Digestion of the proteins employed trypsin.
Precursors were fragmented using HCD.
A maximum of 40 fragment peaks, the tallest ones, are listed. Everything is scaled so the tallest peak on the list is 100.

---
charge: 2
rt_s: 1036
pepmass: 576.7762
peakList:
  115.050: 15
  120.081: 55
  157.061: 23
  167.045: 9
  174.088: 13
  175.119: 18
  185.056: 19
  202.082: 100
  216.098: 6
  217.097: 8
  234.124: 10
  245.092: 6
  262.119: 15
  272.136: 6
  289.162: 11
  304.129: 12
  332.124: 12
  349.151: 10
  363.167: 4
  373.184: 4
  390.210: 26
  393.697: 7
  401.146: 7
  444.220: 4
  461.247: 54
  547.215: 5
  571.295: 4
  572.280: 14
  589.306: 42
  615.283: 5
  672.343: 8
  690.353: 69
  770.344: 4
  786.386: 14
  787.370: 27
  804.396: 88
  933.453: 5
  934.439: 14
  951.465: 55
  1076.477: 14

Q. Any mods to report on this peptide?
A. No, nothing to report.

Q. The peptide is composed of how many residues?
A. Peptide length = 10 residues.

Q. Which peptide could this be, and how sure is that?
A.
1) SNFNTQATNR (99%)

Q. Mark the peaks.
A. 120.081 Imm-F; 174.088 a2; 175.119 y1; 185.056 b2-NH3; 202.082 b2; 216.098 int NT; 234.124 int NF-CO; 262.119 int NF; 272.136 y2-NH3; 289.162 y2; 332.124 b3-NH3; 349.151 b3; 363.167 int FNT; 373.184 y3-NH3; 390.210 y3; 393.697 y7-H2O^2; 444.220 y4-NH3; 461.247 y4; 547.215 b5-NH3; 571.295 y5-H2O; 572.280 y5-NH3; 589.306 y5; 672.343 y6-H2O; 690.353 y6; 786.386 y7-H2O; 787.370 y7-NH3; 804.396 y7; 933.453 y8-H2O; 934.439 y8-NH3; 951.465 y8

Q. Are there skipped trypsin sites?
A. Zero.